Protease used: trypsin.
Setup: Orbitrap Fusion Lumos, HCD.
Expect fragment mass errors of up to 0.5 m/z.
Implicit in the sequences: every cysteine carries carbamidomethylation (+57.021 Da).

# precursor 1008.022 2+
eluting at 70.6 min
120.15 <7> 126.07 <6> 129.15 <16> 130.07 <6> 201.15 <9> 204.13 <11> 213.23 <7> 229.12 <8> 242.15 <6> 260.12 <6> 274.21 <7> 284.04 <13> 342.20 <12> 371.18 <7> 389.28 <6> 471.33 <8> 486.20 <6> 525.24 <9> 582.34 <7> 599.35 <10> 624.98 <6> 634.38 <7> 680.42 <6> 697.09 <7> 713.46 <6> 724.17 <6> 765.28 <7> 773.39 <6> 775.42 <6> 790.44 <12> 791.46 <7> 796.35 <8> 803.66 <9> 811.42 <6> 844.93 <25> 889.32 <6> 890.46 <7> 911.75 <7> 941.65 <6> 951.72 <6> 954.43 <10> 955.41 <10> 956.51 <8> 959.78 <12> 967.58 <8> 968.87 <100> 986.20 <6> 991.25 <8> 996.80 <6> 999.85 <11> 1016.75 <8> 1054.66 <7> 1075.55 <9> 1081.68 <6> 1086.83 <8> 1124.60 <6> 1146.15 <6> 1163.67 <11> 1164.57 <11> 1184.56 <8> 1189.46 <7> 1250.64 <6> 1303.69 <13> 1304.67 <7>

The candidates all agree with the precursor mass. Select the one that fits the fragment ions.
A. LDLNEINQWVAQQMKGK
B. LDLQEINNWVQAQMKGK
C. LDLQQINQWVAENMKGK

Candidate B. Compare the matched b and y ions: 7 for A, 11 for B and 6 for C.

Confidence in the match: 0.99
Interpreted peaks:
y2: 204.13
y7: 790.44
y9: 1075.55
y11: 1303.69
y16(2+): 951.72
b2: 229.12
b3: 342.20
b5: 599.35
y1-18: 129.15
b5-17: 582.34
a2: 201.15
parent-17(2+): 999.85
y7 13C: 791.46
y11 13C: 1304.67